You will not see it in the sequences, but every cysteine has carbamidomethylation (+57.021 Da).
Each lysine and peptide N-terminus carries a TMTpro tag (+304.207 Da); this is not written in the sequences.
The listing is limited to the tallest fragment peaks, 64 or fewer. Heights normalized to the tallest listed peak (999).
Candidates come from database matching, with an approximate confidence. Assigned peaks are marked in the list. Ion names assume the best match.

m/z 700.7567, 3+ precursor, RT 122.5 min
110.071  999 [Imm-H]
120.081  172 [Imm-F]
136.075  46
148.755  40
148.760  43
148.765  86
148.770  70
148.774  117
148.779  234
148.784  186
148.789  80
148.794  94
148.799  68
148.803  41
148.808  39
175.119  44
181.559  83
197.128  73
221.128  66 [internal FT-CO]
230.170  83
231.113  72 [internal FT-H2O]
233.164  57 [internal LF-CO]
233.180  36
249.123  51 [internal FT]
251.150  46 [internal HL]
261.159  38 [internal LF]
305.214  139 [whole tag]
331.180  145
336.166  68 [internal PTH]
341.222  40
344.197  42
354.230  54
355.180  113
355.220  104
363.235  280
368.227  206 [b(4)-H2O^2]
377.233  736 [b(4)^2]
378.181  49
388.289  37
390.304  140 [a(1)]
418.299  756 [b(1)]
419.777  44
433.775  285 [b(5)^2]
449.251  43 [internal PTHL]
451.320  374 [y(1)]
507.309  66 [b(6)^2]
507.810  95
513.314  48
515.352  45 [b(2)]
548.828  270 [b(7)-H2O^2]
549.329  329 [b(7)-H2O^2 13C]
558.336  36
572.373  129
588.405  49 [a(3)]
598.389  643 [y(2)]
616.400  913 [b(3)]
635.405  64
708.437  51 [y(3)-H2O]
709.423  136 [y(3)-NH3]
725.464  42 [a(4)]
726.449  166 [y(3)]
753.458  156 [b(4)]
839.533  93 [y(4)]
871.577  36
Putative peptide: IPTHLFTFIQFK (confidence 99%)
PTMs: only the fixed ones
Precursor error: +2.6 ppm
Intensity explained: 72%
Bonds covered: 10 of 11
Species: Homo sapiens
Precursor neutral mass: 2099.248 Da

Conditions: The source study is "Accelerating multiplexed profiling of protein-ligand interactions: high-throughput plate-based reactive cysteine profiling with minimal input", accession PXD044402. The sample was sourced from Homo sapiens. Sample details: strain: HEK293T; material: cell lysate; extract: DBIA-labelled cysteine peptides, streptavidin enrichment. Cleavage enzyme: trypsin. Spectra from Orbitrap Eclipse, fragmentation method HCD.